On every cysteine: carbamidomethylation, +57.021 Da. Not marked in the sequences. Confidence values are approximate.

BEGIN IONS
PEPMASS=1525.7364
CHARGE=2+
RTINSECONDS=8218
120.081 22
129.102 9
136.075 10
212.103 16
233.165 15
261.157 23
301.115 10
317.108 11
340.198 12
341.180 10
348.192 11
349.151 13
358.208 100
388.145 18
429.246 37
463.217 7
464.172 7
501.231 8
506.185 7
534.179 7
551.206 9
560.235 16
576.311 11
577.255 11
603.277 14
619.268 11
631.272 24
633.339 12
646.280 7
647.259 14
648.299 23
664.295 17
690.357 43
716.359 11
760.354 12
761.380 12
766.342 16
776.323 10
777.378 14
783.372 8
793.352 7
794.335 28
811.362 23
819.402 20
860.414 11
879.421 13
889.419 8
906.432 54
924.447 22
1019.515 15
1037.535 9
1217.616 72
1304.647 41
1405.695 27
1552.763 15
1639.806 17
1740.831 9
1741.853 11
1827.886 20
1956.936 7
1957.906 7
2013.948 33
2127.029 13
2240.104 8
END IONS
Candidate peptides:
#1 FLSDNAYLLGESTSFTSPTLSEGGFAPNK, almost certain, 99%
Mods: none
Theoretical neutral mass: 3049.4557 Da
Error: +0.8 ppm
Share of listed intensity explained: 80%
Backbone bonds with an ion: 24 of 28
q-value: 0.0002
Organism: Chlorella vulgaris
Precursor neutral mass: 3049.458 Da
Marked peaks:
120.081 immonium F
129.102 y1-H2O+
136.075 immonium Y
212.103 internal PN
233.165 a2+
261.157 b2+
301.115 internal DNA
317.108 internal SDN
340.198 y3-H2O+
341.180 y3-NH3+
348.192 b3+
349.151 internal NAY
358.208 y3+
388.145 internal SDNA
429.246 y4+
463.217 b4+
560.235 b5-NH3+
576.311 y5+
577.255 b5+
631.272 b6-NH3+
633.339 y6+
648.299 b6+
690.357 y7+
783.372 a7+
793.352 b7-H2O+
794.335 b7-NH3+
811.362 b7+
819.402 y8+
906.432 y9+
924.447 b8+
1019.515 y10+
1037.535 b9+
1217.616 y12+
1304.647 y13+
1405.695 y14+
1552.763 y15+
1639.806 y16+
1740.831 y17+
1827.886 y18+
1956.936 y19+
2013.948 y20+
2127.029 y21+
2240.104 y22+

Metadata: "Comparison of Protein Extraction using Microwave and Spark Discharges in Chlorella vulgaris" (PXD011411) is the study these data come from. The sample analysed here came from Chlorella vulgaris. Sample details: material: whole cells; treatment: spark discharge; extract: pellet; time: directly processed. The peptides result from digestion with trypsin. Instrument: Q Exactive; fragmentation: HCD.